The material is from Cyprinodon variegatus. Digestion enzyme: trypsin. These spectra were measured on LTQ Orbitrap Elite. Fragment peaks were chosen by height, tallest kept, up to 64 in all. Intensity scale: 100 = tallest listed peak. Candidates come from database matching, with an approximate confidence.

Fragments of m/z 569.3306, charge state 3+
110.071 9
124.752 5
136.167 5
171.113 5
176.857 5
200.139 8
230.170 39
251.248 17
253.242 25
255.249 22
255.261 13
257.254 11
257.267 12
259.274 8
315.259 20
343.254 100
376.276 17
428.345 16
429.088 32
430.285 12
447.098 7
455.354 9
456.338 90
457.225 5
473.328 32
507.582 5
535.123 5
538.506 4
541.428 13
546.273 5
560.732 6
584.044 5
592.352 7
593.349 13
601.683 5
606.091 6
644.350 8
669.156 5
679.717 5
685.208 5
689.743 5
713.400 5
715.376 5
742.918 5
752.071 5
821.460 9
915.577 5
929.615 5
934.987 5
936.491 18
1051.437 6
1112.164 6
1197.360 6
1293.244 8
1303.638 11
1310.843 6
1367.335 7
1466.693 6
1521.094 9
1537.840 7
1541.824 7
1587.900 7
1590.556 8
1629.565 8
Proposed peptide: (+229.16)-LSYLDDPTVPK(+229.16) (99%)
Modifications: a TMT 6/10/11-plex tag on the N-terminus and a TMT 6/10/11-plex tag on K11
Backbone bonds with an ion: 7 of 10
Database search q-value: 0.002
Source protein: Glucose-6-phosphate 1-dehydrogenase (A0A3Q2D628)
Residues: 318-328
Species: Cyprinodon variegatus
Observed mass: 1704.970 Da
Peaks accounted for:
110.071 9 unknown
124.752 5 unknown
136.167 5 unknown
171.113 5 unknown
176.857 5 unknown
200.139 8 unknown
230.170 39 cleaved tag
251.248 17 unknown
253.242 25 unknown
255.249 22 unknown
255.261 13 unknown
257.254 11 unknown
257.267 12 unknown
259.274 8 unknown
315.259 20 a_1
343.254 100 b_1
376.276 17 y_1
428.345 16 unknown
429.088 32 unknown
430.285 12 b_2
447.098 7 unknown
455.354 9 unknown
456.338 90 unknown
457.225 5 unknown
473.328 32 y_2
507.582 5 unknown
535.123 5 unknown
538.506 4 unknown
541.428 13 unknown
546.273 5 unknown
560.732 6 unknown
584.044 5 unknown
592.352 7 unknown
593.349 13 b_3
601.683 5 unknown
606.091 6 unknown
644.350 8 unknown
669.156 5 unknown
679.717 5 unknown
685.208 5 unknown
689.743 5 unknown
713.400 5 unknown
715.376 5 unknown
742.918 5 unknown
752.071 5 unknown
821.460 9 b_5
915.577 5 unknown
929.615 5 unknown
934.987 5 unknown
936.491 18 b_6
1051.437 6 unknown
1112.164 6 unknown
1197.360 6 unknown
1293.244 8 unknown
1303.638 11 unknown
1310.843 6 unknown
1367.335 7 unknown
1466.693 6 unknown
1521.094 9 unknown
1537.840 7 unknown
1541.824 7 unknown
1587.900 7 unknown
1590.556 8 unknown
1629.565 8 unknown